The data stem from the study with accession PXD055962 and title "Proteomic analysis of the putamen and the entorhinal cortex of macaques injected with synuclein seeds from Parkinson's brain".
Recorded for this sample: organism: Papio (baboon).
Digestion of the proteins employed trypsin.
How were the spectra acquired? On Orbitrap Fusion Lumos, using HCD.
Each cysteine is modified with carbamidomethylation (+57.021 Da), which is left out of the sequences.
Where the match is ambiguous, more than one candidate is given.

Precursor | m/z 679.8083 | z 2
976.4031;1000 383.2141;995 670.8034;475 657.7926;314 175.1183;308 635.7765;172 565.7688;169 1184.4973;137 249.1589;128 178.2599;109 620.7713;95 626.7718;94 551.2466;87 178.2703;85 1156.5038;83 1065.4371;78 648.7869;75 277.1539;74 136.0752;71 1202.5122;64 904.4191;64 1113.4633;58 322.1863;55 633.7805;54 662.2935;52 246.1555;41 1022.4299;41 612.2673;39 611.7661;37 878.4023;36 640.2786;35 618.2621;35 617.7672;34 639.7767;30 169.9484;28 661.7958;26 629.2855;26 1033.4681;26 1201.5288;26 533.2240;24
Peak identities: -
Putative peptide: none found
Measured neutral mass: 1357.602 Da